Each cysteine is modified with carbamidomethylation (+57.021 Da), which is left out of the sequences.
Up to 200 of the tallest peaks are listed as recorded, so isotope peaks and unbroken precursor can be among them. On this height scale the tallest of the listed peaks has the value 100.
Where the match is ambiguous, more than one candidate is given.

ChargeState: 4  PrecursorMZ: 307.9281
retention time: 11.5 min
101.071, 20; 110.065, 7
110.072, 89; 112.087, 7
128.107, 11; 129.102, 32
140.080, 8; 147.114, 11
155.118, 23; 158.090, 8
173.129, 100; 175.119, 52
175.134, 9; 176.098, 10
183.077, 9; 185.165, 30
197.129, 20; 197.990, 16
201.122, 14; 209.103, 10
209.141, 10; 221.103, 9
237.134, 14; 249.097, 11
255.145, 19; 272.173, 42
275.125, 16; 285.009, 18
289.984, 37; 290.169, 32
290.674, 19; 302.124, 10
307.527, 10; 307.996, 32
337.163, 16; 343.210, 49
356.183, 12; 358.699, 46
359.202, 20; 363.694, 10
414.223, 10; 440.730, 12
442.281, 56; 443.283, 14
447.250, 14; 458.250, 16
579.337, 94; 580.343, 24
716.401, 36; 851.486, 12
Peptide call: TVIAQHHVAPR
Match confidence: confident
Modified residues: none
Precursor error: -0.3 ppm
Intensity explained: 67%
Backbone bonds with an ion: 8 of 10
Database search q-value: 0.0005
From protein: F-box only protein 50 (Nccrp1, G3X9C2)
Residues: 198-208
Protein's organism: Mus musculus
Residues whose order the peaks leave open: T1-V2, A4-Q5
Marked peaks:
101.071 → imm Q
110.072 → imm H
112.087 → imm R-NH3
158.090 → y1-NH3+
173.129 → a2+
175.119 → y1+
201.122 → b2+
209.141 → internal-HV-CO
237.134 → internal-HV
255.145 → y2-NH3+
272.173 → y2+
275.125 → internal-HH
290.169 → y5++
337.163 → internal-AQH
343.210 → y3+
358.699 → y6++
359.202 → y6++ M+1
414.223 → y7-NH3++
442.281 → y4+
443.283 → y4+ M+1
458.250 → y8++
579.337 → y5+
580.343 → y5+ M+1
716.401 → y6+

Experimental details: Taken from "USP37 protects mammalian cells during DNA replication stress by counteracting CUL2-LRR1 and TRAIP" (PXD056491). Taxon: Mus musculus. The sample: strain: mouse embryonic stem cells; material: cells; extract: IgG pull-down (TAP tag). The proteins had been digested by trypsin. Recorded on Q Exactive.